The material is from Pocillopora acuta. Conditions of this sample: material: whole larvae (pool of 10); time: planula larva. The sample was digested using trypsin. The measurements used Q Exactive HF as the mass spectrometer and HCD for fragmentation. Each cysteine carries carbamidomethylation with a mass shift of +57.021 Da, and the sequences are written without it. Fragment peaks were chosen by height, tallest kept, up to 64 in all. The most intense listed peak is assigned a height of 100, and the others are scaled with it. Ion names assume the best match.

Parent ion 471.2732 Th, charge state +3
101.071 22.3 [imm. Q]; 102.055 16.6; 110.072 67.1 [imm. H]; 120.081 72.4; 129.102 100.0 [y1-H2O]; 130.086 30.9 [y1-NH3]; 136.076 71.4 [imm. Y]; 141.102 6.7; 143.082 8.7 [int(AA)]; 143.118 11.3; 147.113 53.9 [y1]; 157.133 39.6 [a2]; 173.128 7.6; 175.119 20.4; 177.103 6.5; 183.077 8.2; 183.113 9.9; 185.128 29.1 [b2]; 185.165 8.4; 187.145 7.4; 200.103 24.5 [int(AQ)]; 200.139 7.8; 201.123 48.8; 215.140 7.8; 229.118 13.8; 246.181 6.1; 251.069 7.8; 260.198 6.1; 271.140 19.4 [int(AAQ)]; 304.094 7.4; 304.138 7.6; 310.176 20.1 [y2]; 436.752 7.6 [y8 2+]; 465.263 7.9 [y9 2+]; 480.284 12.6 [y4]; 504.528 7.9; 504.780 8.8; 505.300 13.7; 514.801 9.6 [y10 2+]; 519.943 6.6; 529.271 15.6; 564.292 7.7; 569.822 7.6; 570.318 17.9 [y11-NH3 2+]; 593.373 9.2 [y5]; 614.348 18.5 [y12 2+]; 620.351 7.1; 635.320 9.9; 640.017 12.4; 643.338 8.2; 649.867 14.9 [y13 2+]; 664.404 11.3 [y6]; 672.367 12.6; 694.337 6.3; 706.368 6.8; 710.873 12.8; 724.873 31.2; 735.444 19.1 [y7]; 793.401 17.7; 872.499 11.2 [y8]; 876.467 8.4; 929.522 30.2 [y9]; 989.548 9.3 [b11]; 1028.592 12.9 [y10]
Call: IAAQVGHAAIGLYK, 0.99
Mods: none | Mass error: -0.4 ppm | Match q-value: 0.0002 | Residues the ladder does not order: A3-Q4